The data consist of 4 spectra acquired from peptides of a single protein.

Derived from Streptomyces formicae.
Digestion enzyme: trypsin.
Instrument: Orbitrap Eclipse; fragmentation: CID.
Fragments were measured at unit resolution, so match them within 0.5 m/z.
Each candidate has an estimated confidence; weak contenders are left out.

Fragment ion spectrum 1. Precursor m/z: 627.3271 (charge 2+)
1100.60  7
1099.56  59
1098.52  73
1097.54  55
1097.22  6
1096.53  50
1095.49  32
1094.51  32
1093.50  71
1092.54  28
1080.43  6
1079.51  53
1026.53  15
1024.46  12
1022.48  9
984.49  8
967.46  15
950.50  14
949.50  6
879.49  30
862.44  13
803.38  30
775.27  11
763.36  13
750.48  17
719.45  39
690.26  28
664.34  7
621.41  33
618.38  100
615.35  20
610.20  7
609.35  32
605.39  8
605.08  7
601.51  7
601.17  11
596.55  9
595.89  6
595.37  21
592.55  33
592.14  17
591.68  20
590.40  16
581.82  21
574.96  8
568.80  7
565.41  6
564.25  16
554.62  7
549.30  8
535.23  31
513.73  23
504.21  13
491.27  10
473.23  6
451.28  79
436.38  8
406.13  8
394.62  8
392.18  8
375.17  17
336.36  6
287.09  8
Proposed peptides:
- (tmtpro)-SVVEC(cam)AER (prob. 99%)
Identified fragments: 375.17 (y(3)+), 535.23 (y(4)+), 664.34 (y(5)+), 763.36 (y(6)+), 862.44 (y(7)+), 392.18 (b(1)+), 491.27 (b(2)+), 590.40 (b(3)+), 719.45 (b(4)+), 879.49 (b(5)+), 950.50 (b(6)+), 1079.51 (b(7)+), 287.09 (y(2)-NH3+), 473.23 (b(2)-H2O+), 618.38 (precursor-H2O++), 1080.43 (b(7)+ 13C)

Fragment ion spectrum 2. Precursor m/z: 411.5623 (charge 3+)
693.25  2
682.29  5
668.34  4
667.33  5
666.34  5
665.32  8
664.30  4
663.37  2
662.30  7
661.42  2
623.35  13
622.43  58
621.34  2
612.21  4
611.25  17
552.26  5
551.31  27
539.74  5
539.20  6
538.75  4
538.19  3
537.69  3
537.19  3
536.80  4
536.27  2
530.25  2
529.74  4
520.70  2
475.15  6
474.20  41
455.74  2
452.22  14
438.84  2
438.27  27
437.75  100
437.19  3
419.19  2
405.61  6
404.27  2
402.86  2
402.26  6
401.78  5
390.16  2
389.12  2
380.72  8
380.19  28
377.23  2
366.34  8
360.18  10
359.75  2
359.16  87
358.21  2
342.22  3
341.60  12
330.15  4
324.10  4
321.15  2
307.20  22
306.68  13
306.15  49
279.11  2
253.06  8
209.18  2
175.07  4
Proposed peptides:
- (tmtpro)-FVAHDPSR (prob. 99%)
Identified fragments: 175.07 (y(1)+), 359.16 (y(3)+), 474.20 (y(4)+), 611.25 (y(5)+), 306.15 (y(5)++), 682.29 (y(6)+), 341.60 (y(6)++), 452.22 (b(1)+), 551.31 (b(2)+), 622.43 (b(3)+), 380.19 (b(4)++), 437.75 (b(5)++), 529.74 (b(7)++), 475.15 (y(4)+ 13C), 552.26 (b(2)+ 13C), 612.21 (y(5)+ 13C), 623.35 (b(3)+ 13C)

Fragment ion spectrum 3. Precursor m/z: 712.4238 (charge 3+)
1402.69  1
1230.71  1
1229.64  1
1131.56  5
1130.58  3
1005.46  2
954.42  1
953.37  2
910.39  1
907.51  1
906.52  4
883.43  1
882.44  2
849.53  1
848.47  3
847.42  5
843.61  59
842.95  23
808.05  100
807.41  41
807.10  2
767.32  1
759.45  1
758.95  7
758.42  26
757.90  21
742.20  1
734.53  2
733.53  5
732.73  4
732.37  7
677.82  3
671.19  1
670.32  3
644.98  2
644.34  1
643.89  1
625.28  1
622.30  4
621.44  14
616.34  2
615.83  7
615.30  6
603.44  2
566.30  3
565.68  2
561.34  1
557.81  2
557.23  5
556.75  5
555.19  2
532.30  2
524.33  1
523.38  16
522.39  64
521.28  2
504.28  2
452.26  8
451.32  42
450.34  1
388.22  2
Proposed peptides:
- (tmtpro)-GAVTVDPSVVGDLVAK(tmtpro) (prob. 99%)
Identified fragments: 451.32 (y(1)+), 522.39 (y(2)+), 621.44 (y(3)+), 906.52 (y(6)+), 644.98 (y(10)++), 532.30 (b(3)+), 732.37 (b(5)+), 847.42 (b(6)+), 1130.58 (b(9)+), 758.42 (b(13)++), 807.41 (b(14)++), 603.44 (y(3)-H2O+), 842.95 (b(15)++ or y(14)-H2O++), 452.26 (y(1)+ 13C), 523.38 (y(2)+ 13C), 622.30 (y(3)+ 13C), 848.47 (b(6)+ 13C), 907.51 (y(6)+ 13C)

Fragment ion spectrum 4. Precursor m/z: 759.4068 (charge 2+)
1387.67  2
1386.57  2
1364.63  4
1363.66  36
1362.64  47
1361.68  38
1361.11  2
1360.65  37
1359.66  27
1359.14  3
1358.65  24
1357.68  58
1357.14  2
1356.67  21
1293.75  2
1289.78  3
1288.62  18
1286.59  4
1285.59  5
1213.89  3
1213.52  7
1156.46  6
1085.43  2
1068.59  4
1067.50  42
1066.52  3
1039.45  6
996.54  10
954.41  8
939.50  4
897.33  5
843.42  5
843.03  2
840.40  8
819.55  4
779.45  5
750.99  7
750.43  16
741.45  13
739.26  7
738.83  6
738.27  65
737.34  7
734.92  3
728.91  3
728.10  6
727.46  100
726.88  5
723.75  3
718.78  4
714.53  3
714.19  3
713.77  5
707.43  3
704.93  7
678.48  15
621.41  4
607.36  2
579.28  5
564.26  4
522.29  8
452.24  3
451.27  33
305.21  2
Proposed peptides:
- (tmtpro)-GC(cam)GC(cam)TGGIK(tmtpro) (prob. 99%)
Identified fragments: 451.27 (y(1)+), 564.26 (y(2)+), 621.41 (y(3)+), 678.48 (y(4)+), 779.45 (y(5)+), 939.50 (y(6)+), 996.54 (y(7)+), 522.29 (b(2)+), 579.28 (b(3)+), 840.40 (b(5)+), 897.33 (b(6)+), 954.41 (b(7)+), 1067.50 (b(8)+), 1039.45 (a(8)+), 750.43 (precursor-H2O++), 452.24 (y(1)+ 13C), 1068.59 (b(8)+ 13C)

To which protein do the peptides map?
Lipoprotein (KY5_0159c, A0A291Q0Z9).

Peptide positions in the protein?
GAVTVDPSVVGDLVAK (63-78), GCGCTGGIK (234-242), SVVECAER (422-429), FVAHDPSR (476-483).

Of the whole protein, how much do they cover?
41 of 513 amino acid residues (8%).